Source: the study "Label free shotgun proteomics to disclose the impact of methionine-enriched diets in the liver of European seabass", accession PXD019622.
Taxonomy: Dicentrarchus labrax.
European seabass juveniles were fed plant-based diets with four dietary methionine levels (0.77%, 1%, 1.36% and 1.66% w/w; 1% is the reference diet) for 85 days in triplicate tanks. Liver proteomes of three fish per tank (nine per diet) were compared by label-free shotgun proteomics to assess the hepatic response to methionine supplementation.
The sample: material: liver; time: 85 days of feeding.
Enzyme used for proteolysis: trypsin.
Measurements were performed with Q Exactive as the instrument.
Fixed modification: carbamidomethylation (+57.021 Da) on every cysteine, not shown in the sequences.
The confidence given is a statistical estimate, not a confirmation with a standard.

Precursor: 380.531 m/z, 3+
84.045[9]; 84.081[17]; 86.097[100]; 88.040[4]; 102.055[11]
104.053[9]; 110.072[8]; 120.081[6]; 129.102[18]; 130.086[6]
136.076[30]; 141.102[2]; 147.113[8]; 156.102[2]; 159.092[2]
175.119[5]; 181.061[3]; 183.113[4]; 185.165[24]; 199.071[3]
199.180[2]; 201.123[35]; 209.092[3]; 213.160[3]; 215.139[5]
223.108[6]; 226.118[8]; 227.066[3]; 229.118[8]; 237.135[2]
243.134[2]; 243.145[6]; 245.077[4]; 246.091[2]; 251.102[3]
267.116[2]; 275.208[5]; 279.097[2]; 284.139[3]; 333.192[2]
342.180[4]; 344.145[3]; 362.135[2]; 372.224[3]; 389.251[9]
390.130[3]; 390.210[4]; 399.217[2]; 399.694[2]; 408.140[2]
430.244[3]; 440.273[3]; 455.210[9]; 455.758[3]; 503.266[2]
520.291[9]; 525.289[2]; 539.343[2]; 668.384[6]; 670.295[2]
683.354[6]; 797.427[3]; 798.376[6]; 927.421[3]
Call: LVEDYMNKK
Conf.: near certain
Modifications: none | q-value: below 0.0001 | Precursor neutral mass: 1138.571 Da
Labelled peaks: 86.097 imm L/I, 201.123 int VE-CO, 136.076 imm Y, 185.165 a2+, 129.102 y1-H2O+, 84.081 imm K-NH3, 102.055 imm E, 104.053 imm M, 455.210 y7-H2O++, 389.251 y3+, 520.291 y4+, 84.045 imm E-H2O, 147.113 y1+, 229.118 int VE, 798.376 y6+, 130.086 y1-NH3+, 243.145 int NK, 683.354 y5+, 275.208 y2+, 342.180 y5++, 88.040 imm D, 245.077 int ED, 227.066 int ED-H2O, 251.102 int DY-CO, 213.160 b2+, 372.224 y3-NH3+, 344.145 int VED, 927.421 y7+, 390.130 int EDY-H2O, 279.097 int DY, 503.266 y4-NH3+, 399.694 y6++, 246.091 int MN, 408.140 int EDY